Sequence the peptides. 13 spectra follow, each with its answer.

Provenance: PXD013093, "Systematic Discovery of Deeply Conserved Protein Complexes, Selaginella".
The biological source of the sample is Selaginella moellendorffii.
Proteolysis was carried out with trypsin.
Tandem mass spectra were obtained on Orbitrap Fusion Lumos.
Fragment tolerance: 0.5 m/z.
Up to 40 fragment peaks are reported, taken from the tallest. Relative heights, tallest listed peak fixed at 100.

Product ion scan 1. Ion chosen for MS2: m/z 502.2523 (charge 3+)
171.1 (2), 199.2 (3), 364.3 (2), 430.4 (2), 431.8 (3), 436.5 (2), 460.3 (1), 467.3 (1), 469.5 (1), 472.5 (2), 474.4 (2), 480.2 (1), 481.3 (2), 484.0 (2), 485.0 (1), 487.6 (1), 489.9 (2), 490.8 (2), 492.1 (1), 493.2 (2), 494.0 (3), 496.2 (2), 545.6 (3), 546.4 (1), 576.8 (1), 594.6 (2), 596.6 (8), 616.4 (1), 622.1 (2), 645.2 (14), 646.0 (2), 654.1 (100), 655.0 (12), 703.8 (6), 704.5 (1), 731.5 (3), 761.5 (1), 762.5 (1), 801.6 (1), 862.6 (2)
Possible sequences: {"VVDTM[+15.9949]TDTPRPTR": "secure"}
Elemental formula: C61H105N19O23S | Theoretical neutral mass: 1503.7351 Da | Precursor neutral mass: 1503.735 Da | Order not fixed by the main ion series: T6-R13
Ion assignments: 472.5 [y8²⁺], 545.6 [y9²⁺], 596.6 [y10²⁺], 654.1 [y11²⁺], 703.8 [y12²⁺], 199.2 [b2], 171.1 [a2]

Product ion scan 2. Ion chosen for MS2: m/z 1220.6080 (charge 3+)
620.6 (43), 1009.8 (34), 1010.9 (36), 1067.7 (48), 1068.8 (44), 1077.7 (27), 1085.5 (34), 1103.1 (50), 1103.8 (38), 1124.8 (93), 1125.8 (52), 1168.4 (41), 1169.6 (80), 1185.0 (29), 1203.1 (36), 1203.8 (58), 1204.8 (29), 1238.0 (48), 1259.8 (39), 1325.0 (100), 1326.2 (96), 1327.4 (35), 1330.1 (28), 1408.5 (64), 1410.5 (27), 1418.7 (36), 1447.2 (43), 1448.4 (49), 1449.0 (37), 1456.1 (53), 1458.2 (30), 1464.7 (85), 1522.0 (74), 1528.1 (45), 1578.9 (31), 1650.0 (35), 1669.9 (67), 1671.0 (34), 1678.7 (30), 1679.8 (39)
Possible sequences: {"ELLGVDDFLVSTDKEQMAAAAMSIDYIIDTVSAK": "probable"}
Elemental formula: C160H259N37O56S2 | Theoretical neutral mass: 3658.7998 Da | Precursor neutral mass: 3658.802 Da | Order not fixed by the main ion series: E1-L9, V10-A20, Y26-I27, D29-V31, S32-K34
Ion assignments: 620.6 [y6], 1009.8 [y9], 1124.8 [y10], 1238.0 [y11], 1325.0 [y12], 1456.1 [y13], 1330.1 [y25²⁺], 1067.7 [b20²⁺], 1464.7 [b27²⁺], 1678.7 [b31²⁺], 1125.8 [y10 isotope], 1326.2 [y12 isotope]

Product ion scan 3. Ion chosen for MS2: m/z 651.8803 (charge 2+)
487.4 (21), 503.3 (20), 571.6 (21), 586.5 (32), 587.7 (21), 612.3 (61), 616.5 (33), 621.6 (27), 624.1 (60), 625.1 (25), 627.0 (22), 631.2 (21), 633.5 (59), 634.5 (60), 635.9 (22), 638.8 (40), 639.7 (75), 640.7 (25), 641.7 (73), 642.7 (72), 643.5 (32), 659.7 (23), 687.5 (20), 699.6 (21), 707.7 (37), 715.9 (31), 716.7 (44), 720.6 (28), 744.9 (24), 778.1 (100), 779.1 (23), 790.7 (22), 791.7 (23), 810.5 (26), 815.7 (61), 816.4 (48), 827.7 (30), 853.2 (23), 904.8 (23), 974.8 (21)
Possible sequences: {"TNLFGALVAAGLR": "probable"}
Elemental formula: C59H99N17O16 | Theoretical neutral mass: 1301.7456 Da | Precursor neutral mass: 1301.746 Da | Order not fixed by the main ion series: T1-L3, G5-A6, A9-R13
Ion assignments: 487.4 [y5], 586.5 [y6], 699.6 [y7], 827.7 [y9], 974.8 [y10], 816.4 [b8], 810.5 [y9-NH3]

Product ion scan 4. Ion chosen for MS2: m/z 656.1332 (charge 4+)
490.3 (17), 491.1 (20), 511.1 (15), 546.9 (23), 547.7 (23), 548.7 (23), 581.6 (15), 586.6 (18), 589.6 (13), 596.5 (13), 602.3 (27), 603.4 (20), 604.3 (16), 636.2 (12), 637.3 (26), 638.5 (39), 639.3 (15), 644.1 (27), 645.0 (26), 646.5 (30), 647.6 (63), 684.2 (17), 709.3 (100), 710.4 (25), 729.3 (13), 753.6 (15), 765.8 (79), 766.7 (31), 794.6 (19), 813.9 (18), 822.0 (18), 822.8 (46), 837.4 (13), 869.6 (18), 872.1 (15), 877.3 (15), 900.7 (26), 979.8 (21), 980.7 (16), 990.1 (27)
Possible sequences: {"IEGRPAELLILVDSKVDEIVTALK": "probable"}
Elemental formula: C118H205N29O37 | Theoretical neutral mass: 2620.5051 Da | Precursor neutral mass: 2620.504 Da | Order not fixed by the main ion series: I1-L9, V12-K24
Ion assignments: 709.3 [y13²⁺], 765.8 [y14²⁺], 822.0 [y15²⁺], 490.3 [b9²⁺], 546.9 [b10²⁺]

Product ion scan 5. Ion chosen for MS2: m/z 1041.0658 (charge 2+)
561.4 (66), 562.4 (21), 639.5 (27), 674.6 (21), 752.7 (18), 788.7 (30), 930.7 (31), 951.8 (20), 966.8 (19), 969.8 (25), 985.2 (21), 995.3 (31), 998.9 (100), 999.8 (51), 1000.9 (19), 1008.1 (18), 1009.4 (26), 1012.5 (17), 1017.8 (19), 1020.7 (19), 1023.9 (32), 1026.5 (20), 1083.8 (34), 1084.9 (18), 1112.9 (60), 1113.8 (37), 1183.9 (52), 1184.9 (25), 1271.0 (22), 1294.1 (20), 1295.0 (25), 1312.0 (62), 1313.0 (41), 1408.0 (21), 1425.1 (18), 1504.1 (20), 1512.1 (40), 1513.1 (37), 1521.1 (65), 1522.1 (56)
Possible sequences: {"WAQALSIQANPINLPVAM[+15.9949]K": "secure"}
Elemental formula: C94H153N25O26S | Theoretical neutral mass: 2080.1139 Da | Precursor neutral mass: 2080.117 Da | Order not fixed by the main ion series: W1-L5, P11-I12, P15-K19
Ion assignments: 561.4 [y5], 674.6 [y6], 788.7 [y7], 998.9 [y9], 1112.9 [y10], 1183.9 [y11], 1312.0 [y12], 1425.1 [y13], 1512.1 [y14], 969.8 [b9], 1083.8 [b10], 1294.1 [b12], 1521.1 [b14], 1295.0 [y12-NH3], 639.5 [b6-H2O], 752.7 [b7-H2O], 951.8 [b9-H2O], 1504.1 [b14-NH3], 1408.0 [b13 or y13-NH3], 562.4 [y5 isotope], 999.8 [y9 isotope], 1084.9 [b10 isotope], 1113.8 [y10 isotope], 1184.9 [y11 isotope], 1313.0 [y12 isotope], 1513.1 [y14 isotope], 1522.1 [b14 isotope]

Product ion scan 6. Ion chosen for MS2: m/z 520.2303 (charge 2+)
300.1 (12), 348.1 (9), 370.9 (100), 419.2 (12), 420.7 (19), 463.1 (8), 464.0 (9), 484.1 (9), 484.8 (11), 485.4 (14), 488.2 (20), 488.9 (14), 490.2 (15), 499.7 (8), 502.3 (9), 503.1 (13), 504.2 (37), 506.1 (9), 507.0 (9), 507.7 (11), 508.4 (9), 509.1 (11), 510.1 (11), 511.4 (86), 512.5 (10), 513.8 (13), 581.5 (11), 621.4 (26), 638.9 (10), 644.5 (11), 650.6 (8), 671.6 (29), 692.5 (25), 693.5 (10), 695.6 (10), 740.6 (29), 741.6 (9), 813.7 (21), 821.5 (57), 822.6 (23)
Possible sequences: {"AM[+15.9949]EAMEVSR": "secure"}
Elemental formula: C40H70N12O16S2 | Theoretical neutral mass: 1038.4474 Da | Precursor neutral mass: 1038.446 Da | Order not fixed by the main ion series: E6-R9
Ion assignments: 490.2 [y4], 621.4 [y5], 692.5 [y6], 821.5 [y7], 484.8 [y8²⁺], 348.1 [b3], 419.2 [b4], 511.4 [precursor-H2O²⁺], 693.5 [y6 isotope], 822.6 [y7 isotope]

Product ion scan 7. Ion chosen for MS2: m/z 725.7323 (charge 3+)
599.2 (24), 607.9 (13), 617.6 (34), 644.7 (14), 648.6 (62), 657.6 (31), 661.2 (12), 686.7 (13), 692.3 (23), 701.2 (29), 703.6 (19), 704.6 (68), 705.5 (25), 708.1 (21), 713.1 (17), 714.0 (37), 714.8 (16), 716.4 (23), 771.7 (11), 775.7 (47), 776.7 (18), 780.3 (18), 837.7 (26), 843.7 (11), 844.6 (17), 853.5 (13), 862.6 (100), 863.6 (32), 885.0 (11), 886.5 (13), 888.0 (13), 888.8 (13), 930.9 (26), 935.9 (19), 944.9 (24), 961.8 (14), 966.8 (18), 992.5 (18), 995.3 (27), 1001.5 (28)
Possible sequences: {"VFHAGDILIFTVSASDTILR": "secure"}
Elemental formula: C100H159N25O29 | Theoretical neutral mass: 2174.1736 Da | Precursor neutral mass: 2174.175 Da | Order not fixed by the main ion series: V1-L8, I9-T11, T17-I18
Ion assignments: 617.6 [y5], 704.6 [y6], 862.6 [y8], 961.8 [y9], 853.5 [b8], 657.6 [b12²⁺], 701.2 [b13²⁺], 780.3 [b15²⁺], 837.7 [b16²⁺], 944.9 [b18²⁺], 1001.5 [b19²⁺], 844.6 [y8-H2O], 648.6 [b12-H2O²⁺], 705.5 [y6 isotope], 863.6 [y8 isotope]

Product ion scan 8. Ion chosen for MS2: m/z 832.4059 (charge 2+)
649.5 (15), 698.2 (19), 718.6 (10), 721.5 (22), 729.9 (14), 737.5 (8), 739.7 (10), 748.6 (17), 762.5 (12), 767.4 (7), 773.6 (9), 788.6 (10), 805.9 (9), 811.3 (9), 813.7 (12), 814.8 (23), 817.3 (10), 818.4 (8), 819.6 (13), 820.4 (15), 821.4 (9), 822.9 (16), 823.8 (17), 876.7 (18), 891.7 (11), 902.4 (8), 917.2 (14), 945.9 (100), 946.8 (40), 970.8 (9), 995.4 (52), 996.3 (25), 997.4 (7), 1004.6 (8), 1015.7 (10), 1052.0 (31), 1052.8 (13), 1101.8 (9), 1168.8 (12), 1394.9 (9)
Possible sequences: {"DLVGSSTLELGDGMNR": "probable"}
Elemental formula: C67H114N20O27S | Theoretical neutral mass: 1662.7883 Da | Precursor neutral mass: 1662.797 Da | Order not fixed by the main ion series: D1-L2, V3-T7, G11-R16
Ion assignments: 649.5 [y6], 762.5 [y7], 891.7 [y8], 1004.6 [y9], 718.6 [y14²⁺], 773.6 [b8], 902.4 [b9], 1015.7 [b10], 823.8 [precursor-H2O²⁺]

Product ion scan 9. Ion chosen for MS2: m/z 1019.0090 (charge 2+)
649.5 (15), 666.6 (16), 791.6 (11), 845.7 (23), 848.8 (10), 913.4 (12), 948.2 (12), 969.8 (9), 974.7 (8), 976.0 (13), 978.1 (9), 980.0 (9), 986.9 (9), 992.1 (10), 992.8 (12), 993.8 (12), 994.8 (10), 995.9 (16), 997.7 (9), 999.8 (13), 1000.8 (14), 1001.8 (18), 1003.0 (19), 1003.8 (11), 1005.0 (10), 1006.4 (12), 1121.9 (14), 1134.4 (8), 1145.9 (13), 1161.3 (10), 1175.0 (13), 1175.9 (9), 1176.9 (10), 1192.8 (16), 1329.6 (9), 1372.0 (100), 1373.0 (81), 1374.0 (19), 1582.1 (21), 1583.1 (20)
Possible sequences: {"AAAQNPIPETQAPVDDMIR": "secure"}
Elemental formula: C86H141N25O30S | Theoretical neutral mass: 2035.9997 Da | Precursor neutral mass: 2036.003 Da | Order not fixed by the main ion series: A3-Q4, P6-I7, P8-E9, P13-V14, D15-R19
Ion assignments: 649.5 [y5], 845.7 [y7], 1145.9 [y10], 1372.0 [y12], 1582.1 [y14], 791.6 [y14²⁺], 848.8 [y15²⁺], 948.2 [y17²⁺], 666.6 [b7], 993.8 [b10], 1121.9 [b11], 1192.8 [b12], 1175.0 [b12-H2O], 994.8 [b10 isotope], 1175.9 [b12-H2O isotope], 1373.0 [y12 isotope], 1583.1 [y14 isotope]

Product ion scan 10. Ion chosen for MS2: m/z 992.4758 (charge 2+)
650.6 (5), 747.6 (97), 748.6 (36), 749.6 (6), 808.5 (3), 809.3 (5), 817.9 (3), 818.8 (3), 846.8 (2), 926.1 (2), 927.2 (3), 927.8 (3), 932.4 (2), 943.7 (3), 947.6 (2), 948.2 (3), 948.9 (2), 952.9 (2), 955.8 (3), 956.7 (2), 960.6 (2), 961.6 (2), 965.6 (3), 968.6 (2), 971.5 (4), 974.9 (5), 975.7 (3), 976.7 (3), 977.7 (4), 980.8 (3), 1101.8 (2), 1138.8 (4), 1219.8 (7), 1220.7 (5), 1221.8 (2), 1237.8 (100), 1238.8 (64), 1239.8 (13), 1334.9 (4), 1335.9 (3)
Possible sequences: {"ENFSTGHDSYVPPPGGPLI": "probable"}
Elemental formula: C90H130N22O29 | Theoretical neutral mass: 1982.9374 Da | Precursor neutral mass: 1982.937 Da | Order not fixed by the main ion series: E1-Y10, P13-I19
Ion assignments: 650.6 [y7], 747.6 [y8], 846.8 [y9], 1138.8 [b10], 1237.8 [b11], 1334.9 [b12], 1219.8 [b11-H2O], 947.6 [a9], 748.6 [y8 isotope], 1238.8 [b11 isotope], 1335.9 [b12 isotope]

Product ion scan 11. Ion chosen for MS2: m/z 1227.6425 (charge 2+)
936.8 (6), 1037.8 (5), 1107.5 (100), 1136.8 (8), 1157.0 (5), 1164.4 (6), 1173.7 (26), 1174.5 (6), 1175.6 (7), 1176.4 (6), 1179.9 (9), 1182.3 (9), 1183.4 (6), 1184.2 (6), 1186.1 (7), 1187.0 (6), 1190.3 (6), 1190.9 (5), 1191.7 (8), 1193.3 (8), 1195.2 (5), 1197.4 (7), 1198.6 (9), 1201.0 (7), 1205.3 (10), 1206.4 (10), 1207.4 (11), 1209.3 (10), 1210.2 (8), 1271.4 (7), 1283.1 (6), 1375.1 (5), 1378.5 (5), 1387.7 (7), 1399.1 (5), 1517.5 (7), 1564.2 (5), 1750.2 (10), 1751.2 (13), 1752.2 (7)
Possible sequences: {"AAVPPLGVSTYYVSIGSADTATVSK": "probable"}
Elemental formula: C110H176N26O37 | Theoretical neutral mass: 2453.2690 Da | Precursor neutral mass: 2453.270 Da | Order not fixed by the main ion series: P4-V8, S9-Y11, Y12-V13, S14-I15, G16-K25
Ion assignments: 936.8 [y10], 1136.8 [y12], 1399.1 [y14], 1750.2 [y17], 1107.5 [y22²⁺], 1157.0 [y23²⁺], 1751.2 [y17 isotope]

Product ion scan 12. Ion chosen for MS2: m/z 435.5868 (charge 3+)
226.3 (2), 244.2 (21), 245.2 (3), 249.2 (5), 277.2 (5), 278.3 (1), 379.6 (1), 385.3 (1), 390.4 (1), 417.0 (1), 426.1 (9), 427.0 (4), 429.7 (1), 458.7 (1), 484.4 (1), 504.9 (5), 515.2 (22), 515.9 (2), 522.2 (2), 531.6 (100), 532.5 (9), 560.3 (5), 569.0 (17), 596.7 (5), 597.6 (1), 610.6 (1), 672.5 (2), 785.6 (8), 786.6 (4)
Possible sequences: {"IYIVDTLKDPK": "probable"}
Elemental formula: C61H101N13O18 | Theoretical neutral mass: 1303.7388 Da | Precursor neutral mass: 1303.739 Da | Order not fixed by the main ion series: I3-D9, P10-K11
Ion assignments: 244.2 [y2], 515.2 [y9²⁺], 596.7 [y10²⁺], 277.2 [b2], 531.6 [b9²⁺], 226.3 [y2-H2O], 249.2 [a2]

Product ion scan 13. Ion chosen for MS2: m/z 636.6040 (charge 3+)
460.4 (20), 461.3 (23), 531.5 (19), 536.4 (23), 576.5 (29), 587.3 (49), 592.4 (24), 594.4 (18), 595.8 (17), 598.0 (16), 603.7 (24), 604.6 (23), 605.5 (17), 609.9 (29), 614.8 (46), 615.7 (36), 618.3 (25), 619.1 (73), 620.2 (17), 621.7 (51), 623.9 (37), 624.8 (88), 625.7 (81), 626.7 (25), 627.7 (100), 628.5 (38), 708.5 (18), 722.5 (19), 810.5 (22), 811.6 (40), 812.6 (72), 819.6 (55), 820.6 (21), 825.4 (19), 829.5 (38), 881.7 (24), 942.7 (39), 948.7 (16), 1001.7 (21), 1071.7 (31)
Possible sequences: {"EESKDEELEDQEQGDK": "probable"}
Elemental formula: C75H118N20O38 | Theoretical neutral mass: 1906.7916 Da | Precursor neutral mass: 1906.790 Da | Order not fixed by the main ion series: S3-E6, L8-E9, D10-Q11, E12-K16
Ion assignments: 576.5 [y5], 819.6 [y7], 531.5 [y9²⁺], 595.8 [y10²⁺], 825.4 [y14²⁺], 536.4 [b9-H2O²⁺], 722.5 [b12-H2O²⁺], 820.6 [y7 isotope]